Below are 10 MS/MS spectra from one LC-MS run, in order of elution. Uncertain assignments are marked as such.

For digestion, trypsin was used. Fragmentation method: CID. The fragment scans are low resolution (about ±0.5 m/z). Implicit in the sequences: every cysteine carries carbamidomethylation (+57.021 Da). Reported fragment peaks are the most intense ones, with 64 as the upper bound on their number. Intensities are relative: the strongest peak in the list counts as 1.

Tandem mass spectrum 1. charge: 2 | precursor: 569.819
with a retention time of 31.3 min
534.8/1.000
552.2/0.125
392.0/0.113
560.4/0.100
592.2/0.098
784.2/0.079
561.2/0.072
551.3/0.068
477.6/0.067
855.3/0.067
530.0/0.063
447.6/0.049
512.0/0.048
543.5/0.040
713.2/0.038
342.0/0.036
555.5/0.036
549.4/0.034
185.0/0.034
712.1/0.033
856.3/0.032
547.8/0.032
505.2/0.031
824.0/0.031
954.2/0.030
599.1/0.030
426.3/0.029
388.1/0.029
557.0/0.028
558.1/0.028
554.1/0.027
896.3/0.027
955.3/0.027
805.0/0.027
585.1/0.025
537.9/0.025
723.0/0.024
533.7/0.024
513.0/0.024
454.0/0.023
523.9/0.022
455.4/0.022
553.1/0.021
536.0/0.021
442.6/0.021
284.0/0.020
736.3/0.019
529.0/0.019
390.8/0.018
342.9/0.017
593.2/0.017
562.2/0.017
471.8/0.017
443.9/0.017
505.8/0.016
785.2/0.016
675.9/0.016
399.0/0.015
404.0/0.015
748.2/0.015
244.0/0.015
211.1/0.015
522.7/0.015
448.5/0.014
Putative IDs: no reliable match

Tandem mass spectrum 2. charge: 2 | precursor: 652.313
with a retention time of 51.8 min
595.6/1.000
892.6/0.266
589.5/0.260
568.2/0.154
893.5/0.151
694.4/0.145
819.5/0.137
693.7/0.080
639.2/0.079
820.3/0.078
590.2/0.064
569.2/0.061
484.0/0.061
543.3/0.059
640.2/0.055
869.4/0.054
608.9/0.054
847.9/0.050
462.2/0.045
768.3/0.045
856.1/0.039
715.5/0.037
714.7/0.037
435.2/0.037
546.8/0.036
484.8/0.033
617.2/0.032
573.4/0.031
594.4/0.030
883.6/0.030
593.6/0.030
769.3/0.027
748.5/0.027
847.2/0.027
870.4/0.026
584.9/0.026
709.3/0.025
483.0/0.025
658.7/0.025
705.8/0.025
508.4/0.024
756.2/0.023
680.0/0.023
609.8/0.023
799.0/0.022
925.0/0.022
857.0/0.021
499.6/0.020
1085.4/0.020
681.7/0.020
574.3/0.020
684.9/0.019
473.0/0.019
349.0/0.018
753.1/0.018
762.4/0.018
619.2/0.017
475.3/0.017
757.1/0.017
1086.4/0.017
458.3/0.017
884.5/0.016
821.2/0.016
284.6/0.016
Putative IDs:
#1 MSSEGPPRMSPK	0.30
#2 HAQRESSSSASR isolated at M+1	0.10
Different peptides fit this precursor.
Fragment assignments (top candidate): [(462.2, "y4"), (715.5, "y6"), (435.2, "b4"), (589.5, "b6")]

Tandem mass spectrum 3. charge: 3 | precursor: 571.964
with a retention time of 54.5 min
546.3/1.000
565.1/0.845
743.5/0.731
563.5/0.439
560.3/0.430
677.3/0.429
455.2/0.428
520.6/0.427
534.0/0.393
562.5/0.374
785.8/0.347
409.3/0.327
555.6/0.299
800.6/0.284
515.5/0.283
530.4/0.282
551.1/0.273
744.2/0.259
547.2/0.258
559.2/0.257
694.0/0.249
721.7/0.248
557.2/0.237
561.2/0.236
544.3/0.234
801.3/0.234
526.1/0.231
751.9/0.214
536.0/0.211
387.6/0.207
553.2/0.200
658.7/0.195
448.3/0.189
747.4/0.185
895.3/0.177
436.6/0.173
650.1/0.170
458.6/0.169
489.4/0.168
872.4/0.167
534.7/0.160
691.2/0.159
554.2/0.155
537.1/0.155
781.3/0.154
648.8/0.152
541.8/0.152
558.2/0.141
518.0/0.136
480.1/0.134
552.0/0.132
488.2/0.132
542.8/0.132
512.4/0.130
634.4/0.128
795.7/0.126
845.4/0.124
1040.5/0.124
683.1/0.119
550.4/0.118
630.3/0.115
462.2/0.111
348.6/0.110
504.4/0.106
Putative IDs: none found

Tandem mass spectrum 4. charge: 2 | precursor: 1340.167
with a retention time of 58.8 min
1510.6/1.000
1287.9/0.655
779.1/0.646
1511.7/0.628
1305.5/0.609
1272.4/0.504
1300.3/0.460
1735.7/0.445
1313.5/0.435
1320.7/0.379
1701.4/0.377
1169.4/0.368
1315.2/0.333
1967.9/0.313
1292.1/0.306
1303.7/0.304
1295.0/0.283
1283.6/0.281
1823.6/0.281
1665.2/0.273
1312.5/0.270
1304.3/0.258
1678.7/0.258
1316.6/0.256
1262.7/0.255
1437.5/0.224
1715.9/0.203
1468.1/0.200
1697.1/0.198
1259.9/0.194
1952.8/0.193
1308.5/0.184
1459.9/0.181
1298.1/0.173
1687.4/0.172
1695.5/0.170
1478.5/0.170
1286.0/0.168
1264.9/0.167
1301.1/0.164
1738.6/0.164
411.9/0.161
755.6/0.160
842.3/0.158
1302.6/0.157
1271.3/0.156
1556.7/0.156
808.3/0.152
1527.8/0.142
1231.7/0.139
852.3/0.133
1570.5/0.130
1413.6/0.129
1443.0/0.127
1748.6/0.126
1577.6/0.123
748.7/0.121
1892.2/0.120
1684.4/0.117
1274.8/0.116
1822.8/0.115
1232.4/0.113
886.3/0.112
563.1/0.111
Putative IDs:
#1 [+42.0106]-TEKEVVESPQPPFPGETPQSGLQR	0.90
Fragment assignments: [(886.3, "y8"), (1316.6, "y12"), (1413.6, "y13"), (1510.6, "y14"), (1735.7, "y16"), (1822.8, "y17"), (1169.4, "y11 or b10"), (1511.7, "y14 13C")]

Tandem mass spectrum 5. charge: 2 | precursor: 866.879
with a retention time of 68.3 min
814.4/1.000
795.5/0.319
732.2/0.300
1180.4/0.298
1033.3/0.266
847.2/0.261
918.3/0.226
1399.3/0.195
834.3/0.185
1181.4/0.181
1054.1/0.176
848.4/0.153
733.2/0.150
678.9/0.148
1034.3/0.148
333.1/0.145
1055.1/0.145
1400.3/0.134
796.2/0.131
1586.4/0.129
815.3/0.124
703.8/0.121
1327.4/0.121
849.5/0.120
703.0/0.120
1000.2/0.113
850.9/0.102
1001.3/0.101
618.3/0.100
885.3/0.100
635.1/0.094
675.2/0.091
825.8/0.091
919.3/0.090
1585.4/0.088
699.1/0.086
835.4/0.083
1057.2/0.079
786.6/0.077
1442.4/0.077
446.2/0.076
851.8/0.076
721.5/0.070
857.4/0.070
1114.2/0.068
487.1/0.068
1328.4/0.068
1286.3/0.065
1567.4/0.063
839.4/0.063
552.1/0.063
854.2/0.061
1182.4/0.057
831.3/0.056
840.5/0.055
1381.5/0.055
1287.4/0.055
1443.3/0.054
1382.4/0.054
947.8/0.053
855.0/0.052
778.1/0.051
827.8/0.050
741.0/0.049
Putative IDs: unassigned

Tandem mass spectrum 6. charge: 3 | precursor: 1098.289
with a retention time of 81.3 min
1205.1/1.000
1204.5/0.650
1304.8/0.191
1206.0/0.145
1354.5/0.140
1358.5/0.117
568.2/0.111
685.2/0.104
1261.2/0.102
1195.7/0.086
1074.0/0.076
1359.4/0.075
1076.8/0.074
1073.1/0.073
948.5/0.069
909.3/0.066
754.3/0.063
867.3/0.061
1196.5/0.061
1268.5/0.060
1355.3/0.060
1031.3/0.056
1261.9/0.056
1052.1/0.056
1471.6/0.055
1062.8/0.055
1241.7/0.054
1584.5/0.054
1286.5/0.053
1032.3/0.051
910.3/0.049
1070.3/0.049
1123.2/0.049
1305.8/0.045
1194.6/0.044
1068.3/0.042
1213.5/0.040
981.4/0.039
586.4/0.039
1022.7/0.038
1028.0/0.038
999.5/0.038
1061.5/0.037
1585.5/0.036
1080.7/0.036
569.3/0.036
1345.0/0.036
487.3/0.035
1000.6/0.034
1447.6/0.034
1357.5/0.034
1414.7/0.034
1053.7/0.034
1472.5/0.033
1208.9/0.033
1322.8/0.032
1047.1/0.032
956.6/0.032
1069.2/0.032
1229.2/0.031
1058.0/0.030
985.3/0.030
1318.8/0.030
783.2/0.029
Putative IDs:
#1 [+42.0106]-MLISVVSIPPAAGGPRPEPSPGPPPPLLPKPGK	0.90
Fragment assignments: [(1205.1, "y25(2+)"), (1261.2, "y26(2+)"), (1304.8, "y27(2+)"), (1354.5, "y28(2+)"), (1447.6, "y30(2+)"), (487.3, "b4"), (586.4, "b5"), (685.2, "b6"), (956.6, "b19(2+)"), (1195.7, "y25-18(2+)"), (568.2, "b5-18"), (569.3, "b5-18 13C")]

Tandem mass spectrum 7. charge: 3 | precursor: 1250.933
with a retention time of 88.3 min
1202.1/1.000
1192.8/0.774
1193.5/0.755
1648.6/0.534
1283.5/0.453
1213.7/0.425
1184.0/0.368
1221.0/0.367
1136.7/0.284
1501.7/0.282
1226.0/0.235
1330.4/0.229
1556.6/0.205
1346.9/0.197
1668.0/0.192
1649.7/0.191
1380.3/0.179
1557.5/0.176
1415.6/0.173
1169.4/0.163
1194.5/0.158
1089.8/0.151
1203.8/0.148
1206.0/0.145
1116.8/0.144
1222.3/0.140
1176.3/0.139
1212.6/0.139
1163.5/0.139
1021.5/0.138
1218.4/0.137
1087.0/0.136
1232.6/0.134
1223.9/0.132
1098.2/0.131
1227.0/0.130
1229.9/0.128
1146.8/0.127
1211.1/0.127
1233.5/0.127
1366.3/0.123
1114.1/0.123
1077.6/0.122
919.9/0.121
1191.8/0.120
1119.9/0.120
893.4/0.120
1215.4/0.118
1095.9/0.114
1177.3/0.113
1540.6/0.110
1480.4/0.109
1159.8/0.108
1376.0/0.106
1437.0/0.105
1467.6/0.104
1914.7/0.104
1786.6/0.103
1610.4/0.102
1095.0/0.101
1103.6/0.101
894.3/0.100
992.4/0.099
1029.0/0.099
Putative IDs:
#1 RAGAEGSSNVFSMFDQTQIQEFKEAFTVIDQNR	0.90
Fragment assignments: [(992.4, "y8"), (1192.8, "y10"), (1467.6, "y12"), (1098.2, "y18(2+)"), (1163.5, "b12"), (1556.6, "b15"), (893.4, "b17(2+)"), (1380.3, "b25(2+)"), (1610.4, "b29(2+)"), (1668.0, "b30(2+)"), (1557.5, "b15 13C")]

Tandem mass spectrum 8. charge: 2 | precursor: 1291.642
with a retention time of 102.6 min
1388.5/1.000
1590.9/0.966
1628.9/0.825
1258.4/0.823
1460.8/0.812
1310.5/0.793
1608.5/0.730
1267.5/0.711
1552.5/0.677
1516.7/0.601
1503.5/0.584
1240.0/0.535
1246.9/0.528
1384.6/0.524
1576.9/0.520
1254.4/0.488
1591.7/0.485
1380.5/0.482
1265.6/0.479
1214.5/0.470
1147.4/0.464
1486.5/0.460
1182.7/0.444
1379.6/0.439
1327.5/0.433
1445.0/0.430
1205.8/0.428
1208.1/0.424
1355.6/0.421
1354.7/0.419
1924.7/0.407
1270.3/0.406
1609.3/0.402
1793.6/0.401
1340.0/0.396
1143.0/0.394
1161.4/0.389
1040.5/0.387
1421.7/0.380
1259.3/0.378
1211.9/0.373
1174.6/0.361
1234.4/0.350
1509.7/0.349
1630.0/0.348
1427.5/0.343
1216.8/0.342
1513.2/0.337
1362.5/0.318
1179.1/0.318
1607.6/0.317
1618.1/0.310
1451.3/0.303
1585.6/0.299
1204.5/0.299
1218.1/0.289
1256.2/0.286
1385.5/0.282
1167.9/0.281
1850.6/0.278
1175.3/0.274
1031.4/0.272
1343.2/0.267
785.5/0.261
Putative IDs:
#1 IFVQGIMWDINSFDQWGVELGK	0.90
Fragment assignments: [(1031.4, "y9"), (1265.6, "y11"), (1379.6, "y12"), (1607.6, "y14"), (1924.7, "y16")]

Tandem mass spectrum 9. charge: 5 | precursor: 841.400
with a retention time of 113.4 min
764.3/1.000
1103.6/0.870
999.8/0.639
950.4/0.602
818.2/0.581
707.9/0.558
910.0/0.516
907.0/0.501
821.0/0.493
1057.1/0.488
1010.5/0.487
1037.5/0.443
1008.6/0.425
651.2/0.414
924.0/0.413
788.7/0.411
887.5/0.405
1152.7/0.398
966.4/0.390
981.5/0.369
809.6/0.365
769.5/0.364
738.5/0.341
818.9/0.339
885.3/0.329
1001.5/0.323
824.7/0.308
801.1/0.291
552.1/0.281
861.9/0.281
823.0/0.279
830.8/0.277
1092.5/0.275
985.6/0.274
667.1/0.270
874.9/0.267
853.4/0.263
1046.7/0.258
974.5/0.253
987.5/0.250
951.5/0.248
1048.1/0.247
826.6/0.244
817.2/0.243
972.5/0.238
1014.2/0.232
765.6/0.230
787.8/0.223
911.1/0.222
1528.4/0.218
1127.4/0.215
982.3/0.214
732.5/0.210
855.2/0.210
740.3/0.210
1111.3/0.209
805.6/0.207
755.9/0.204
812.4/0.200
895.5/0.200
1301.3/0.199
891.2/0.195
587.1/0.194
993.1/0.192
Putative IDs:
#1 MLGQTPTKEELDAIIEEVDEDGSGTIDFEEFLVMM[+15.9949]VR	0.45
#2 MLGQTPTKEELDAIIEEVDEDGSGTIDFEEFLVM[+15.9949]MVR	0.45
The peaks do not settle the modification site.
Fragment assignments (top candidate): [(552.1, "y4"), (651.2, "y5"), (764.3, "y6"), (895.5, "y15(2+)"), (924.0, "y16(2+)"), (981.5, "y17(2+)"), (1103.6, "y19(2+)"), (707.9, "b13(2+)"), (821.0, "b15(2+)"), (999.8, "b18(2+)"), (1057.1, "b19(2+)"), (1048.1, "b19-18(2+)")]

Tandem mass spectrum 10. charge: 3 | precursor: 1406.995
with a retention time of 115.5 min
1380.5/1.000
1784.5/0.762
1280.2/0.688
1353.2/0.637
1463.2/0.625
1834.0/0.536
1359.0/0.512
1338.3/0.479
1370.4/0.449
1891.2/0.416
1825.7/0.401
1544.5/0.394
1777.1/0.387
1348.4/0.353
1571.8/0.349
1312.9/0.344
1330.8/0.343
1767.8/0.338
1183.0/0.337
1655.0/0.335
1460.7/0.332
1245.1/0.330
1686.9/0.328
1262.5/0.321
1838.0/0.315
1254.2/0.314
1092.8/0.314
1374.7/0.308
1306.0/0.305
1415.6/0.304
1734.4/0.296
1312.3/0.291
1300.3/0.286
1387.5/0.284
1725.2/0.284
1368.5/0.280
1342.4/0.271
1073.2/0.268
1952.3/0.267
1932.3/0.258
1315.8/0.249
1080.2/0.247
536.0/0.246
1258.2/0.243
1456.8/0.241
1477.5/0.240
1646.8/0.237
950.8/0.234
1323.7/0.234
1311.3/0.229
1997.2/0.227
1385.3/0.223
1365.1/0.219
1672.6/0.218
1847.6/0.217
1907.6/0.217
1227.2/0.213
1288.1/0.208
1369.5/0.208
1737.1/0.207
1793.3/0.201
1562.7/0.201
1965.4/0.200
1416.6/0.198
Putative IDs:
#1 M[+15.9949]LGQTPTKEELDAIIEEVDEDGSGTIDFEEFLVM[+15.9949]MVR	0.30
#2 M[+15.9949]LGQTPTKEELDAIIEEVDEDGSGTIDFEEFLVMM[+15.9949]VR	0.25
The peaks do not settle the modification site.
Fragment assignments (top candidate): [(1338.3, "b25(2+)"), (1655.0, "b30(2+)"), (1767.8, "b16-18"), (1544.5, "y27(2+) or y12")]